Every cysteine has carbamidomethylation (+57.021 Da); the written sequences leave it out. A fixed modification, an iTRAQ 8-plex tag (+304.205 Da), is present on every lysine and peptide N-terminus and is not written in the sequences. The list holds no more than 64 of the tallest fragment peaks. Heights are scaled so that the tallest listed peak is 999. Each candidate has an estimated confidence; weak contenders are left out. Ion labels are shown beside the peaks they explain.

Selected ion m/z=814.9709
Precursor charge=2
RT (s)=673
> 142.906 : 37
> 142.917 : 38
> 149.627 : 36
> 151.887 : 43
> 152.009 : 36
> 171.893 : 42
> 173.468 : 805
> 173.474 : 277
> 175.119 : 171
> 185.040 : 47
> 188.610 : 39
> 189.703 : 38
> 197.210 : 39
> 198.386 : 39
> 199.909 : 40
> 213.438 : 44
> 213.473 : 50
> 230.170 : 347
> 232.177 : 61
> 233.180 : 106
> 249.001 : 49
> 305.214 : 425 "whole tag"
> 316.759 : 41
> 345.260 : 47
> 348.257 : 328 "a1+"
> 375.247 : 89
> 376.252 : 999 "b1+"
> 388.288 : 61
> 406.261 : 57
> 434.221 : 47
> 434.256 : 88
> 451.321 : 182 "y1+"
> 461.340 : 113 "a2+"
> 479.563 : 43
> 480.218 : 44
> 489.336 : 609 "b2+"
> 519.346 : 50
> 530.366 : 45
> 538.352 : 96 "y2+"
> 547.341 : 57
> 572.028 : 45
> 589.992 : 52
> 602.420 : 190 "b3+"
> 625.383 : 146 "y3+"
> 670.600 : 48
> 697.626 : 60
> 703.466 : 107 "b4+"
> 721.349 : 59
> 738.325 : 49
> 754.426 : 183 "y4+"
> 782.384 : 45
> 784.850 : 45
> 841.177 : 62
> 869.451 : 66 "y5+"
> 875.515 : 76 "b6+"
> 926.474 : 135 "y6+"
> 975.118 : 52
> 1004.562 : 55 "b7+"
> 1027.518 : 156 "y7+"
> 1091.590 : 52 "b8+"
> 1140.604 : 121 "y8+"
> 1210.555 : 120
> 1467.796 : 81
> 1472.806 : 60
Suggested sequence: AILTGDESSK, confident
Chemical formula: C56[13C]14H121N17[15N]2O24
Cleavages seen: 9 of 9
Residues whose order the peaks leave open: none

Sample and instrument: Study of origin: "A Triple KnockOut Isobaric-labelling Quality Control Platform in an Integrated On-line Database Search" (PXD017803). The sample was sourced from Saccharomyces cerevisiae. Protease used: trypsin. Peptides were fragmented with HCD.